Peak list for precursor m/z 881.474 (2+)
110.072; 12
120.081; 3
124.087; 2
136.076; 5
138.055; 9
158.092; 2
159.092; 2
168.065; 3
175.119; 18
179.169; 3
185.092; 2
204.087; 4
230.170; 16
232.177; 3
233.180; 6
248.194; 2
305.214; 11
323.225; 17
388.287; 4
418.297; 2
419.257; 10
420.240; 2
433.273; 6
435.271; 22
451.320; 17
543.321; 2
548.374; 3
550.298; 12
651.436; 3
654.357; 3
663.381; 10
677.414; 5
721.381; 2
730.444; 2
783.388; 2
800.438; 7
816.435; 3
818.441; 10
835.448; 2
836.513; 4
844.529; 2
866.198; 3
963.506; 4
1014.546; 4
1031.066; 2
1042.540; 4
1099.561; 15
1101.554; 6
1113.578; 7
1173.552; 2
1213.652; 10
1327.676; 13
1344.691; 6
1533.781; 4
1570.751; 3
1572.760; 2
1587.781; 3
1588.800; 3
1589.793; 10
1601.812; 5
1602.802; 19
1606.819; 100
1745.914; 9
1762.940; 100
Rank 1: [+304.2071]-NMLHQNAVDLFR
Match probability: 0.99
PTMs: a TMTpro tag on the N-terminus
Molecular formula: C71[13C]7H125N21[15N]2O21S
Intensity explained: 26%
Backbone bonds with an ion: 8 of 11
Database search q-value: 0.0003
Ion assignments: 435.271 [y3] | 175.119 [y1] | 1099.561 [y9] | 1327.676 [b9] | 110.072 [Imm-H] | 550.298 [b2] | 305.214 [cleaved tag] | 419.257 [b1] | 663.381 [b3] | 1113.578 [b7] | 800.438 [b4] | 1014.546 [a6] | 1042.540 [b6] | 816.435 [y7-18] | 120.081 [Imm-F] | 158.092 [y1-17]

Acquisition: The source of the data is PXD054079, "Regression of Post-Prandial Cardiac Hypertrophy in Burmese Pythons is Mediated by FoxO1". The biological material was derived from Python bivittatus. Experimental condition: material: heart ventricle tissue; mixed: pooled feeding timepoints (TMT multiplex). Protease: trypsin. Measured on Q Exactive HF-X. Multiply charged fragments may be listed at their singly charged m/z, since the data were charge-deconvoluted.